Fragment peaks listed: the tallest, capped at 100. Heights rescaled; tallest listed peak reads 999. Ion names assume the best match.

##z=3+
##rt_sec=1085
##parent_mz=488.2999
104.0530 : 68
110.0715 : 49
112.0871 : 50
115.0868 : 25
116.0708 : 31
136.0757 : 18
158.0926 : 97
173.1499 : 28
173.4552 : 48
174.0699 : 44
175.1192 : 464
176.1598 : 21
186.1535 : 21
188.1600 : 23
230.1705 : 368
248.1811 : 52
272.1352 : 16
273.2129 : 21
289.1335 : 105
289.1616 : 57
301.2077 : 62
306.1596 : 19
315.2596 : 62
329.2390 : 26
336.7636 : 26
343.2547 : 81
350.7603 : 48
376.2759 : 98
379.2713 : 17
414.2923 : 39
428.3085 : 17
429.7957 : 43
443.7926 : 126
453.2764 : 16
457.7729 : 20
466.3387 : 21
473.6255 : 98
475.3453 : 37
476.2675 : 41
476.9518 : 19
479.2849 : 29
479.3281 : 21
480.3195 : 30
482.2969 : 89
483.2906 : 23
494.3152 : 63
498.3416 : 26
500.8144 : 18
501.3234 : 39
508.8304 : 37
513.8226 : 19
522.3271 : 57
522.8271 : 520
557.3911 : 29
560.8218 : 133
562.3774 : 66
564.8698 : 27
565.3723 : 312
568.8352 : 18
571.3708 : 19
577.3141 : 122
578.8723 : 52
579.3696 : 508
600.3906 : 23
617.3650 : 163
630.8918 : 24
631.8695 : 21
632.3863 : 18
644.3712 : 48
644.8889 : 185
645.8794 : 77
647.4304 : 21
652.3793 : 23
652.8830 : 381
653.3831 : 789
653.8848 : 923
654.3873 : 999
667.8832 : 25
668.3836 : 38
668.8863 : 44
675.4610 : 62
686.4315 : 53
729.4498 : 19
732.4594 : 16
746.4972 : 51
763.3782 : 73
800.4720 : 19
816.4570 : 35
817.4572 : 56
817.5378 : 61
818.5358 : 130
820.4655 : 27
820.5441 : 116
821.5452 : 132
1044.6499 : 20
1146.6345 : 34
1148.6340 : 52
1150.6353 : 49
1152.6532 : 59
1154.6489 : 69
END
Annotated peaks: [(175.1192, "y_1"), (306.1596, "y_2"), (476.2675, "y_4"), (577.3141, "y_5"), (289.1616, "y_5^2+"), (763.3782, "y_7"), (560.8218, "y_8^2+"), (343.2547, "b_1"), (350.7603, "b_2^2+"), (379.2713, "b_3^2+"), (443.7926, "b_4^2+"), (494.3152, "b_5^2+"), (1044.6499, "b_6"), (522.8271, "b_6^2+"), (579.3696, "b_7^2+"), (644.8889, "b_8^2+"), (158.0926, "y_1-NH3"), (289.1335, "y_2-NH3"), (513.8226, "b_6-H2O^2+"), (315.2596, "a_1"), (482.2969, "precursor-H2O^3+"), (104.0530, "Imm-M"), (112.0871, "Imm-R-NH3"), (230.1705, "tag ion")]
Peptide: (+229.16)-LK(+229.16)GETGIMR
Match confidence: 99%
Modified residues: a TMT 6/10/11-plex tag on the N-terminus and a TMT 6/10/11-plex tag on K2
Chemical formula: C58[13C]8H117N15[15N]2O17S
Calculated mass: 1461.8743 Da
Mass error: +2.4 ppm
Share of listed intensity explained: 34%
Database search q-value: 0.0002
Protein: Cilia- and flagella-associated protein 57 (CFAP57, Q96MR6)
Position in protein: 892-900

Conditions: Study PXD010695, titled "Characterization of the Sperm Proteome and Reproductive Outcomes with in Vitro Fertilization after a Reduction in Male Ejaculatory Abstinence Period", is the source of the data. The sample is from Homo sapiens. Recorded for this sample: material: sperm from semen; clinical group: normal. The peptides result from digestion with trypsin. Instrument = Orbitrap Fusion; fragmentation = HCD.